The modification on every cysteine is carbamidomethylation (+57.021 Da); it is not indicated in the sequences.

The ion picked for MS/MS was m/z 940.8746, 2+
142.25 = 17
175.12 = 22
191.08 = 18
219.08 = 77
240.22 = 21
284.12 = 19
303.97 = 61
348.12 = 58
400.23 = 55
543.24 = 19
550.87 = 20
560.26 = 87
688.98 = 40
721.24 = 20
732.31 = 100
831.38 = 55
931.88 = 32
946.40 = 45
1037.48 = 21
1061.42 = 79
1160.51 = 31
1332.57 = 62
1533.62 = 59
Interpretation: M(ox)AEGGSGDVDDVGDCPGAR
Reliability: 99%
Competing matches: none found
Modified residues: oxidation on M1
Elemental formula: C71H113N23O33S2
Calculated mass: 1879.7313 Da
Error: +1.8 ppm
Intensity explained: 82%
Backbone bonds with an ion: 11 of 18
Source protein: Armadillo repeat-containing X-linked protein 3 (ARMCX3, E1BE36)
Measured neutral mass: 1879.735 Da
Order not fixed by the main ion series: M1-A2, G4-S6, G7-D8, G13-D14, P16-A18
Peaks accounted for:
m/z 175.12: y(1)
m/z 191.08: a(2)
m/z 219.08: b(2)
m/z 284.12: b(3)-64
m/z 348.12: b(3)
m/z 400.23: y(4)
m/z 543.24: y(5)-17
m/z 560.26: y(5)
m/z 721.24: b(8)
m/z 732.31: y(7)
m/z 831.38: y(8)
m/z 931.88: precursor-18^2
m/z 946.40: y(9)
m/z 1061.42: y(10)
m/z 1160.51: y(11)
m/z 1332.57: y(13)
m/z 1533.62: y(16)

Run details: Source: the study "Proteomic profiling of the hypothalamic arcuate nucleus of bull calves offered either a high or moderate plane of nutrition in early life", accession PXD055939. Sampled organism(s): Bos taurus. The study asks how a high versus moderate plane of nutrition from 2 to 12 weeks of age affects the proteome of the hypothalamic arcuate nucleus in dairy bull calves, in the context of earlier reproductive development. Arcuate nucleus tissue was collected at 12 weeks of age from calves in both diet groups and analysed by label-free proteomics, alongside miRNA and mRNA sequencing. Sample details: material: hypothalamic arcuate nucleus. Proteolysis was carried out with trypsin. Peptides were fragmented with HCD and the spectra were recorded on Q Exactive HF.